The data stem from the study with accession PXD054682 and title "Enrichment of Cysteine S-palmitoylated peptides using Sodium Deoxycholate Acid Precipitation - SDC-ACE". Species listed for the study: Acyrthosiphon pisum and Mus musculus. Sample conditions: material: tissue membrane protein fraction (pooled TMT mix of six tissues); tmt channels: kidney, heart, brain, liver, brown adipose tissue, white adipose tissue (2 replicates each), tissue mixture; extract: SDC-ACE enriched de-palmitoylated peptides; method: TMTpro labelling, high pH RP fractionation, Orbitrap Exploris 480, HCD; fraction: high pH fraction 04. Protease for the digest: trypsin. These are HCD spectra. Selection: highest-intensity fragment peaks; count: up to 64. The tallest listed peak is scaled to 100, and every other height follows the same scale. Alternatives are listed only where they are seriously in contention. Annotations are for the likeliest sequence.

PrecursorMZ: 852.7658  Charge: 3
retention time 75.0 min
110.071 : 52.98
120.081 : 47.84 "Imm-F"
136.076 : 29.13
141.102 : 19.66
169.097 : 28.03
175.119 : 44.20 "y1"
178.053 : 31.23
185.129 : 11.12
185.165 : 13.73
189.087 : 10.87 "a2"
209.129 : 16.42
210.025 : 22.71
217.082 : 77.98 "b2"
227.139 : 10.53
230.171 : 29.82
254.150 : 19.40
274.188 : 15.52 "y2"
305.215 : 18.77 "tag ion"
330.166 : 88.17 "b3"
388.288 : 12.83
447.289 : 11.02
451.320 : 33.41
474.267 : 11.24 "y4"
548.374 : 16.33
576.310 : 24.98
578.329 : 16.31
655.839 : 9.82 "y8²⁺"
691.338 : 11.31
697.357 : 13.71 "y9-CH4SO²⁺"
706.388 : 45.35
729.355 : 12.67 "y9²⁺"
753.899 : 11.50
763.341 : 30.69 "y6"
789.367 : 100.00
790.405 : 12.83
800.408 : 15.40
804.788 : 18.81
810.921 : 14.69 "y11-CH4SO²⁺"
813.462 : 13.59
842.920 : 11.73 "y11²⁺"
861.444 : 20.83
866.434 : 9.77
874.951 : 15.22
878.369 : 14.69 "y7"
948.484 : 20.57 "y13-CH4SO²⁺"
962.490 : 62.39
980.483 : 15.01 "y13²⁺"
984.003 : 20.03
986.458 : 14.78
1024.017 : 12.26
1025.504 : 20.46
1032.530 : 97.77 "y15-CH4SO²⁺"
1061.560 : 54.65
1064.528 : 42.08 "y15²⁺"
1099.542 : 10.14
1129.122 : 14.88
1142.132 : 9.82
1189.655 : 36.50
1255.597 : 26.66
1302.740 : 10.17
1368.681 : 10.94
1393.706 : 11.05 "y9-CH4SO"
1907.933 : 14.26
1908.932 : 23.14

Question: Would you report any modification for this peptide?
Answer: Yes. To be listed: oxidation on M11, a TMTpro tag on K12 and carbamidomethylation on C14.

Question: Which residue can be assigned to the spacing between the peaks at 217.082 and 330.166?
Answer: The separation is 113.084, consistent with leucine or isoleucine (L/I) at residue mass 113.084.

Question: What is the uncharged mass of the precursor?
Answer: Evaluating 3 × (m/z − 1.00728) gives 2555.276 Da.

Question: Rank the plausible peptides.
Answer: TDLVPAFQNLM(ox)K(tmtpro)DC(cam)EAEVR, 99%

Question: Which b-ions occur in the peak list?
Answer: b2 and b3.

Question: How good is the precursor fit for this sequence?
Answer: The calculated m/z equals 852.7634; accordingly, the error equals +2.8 ppm.

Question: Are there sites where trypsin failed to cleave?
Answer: The count is 1, after K12.

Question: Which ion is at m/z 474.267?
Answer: m/z 474.267, ion y4, the last 4 residues (AEVR), charge 1+.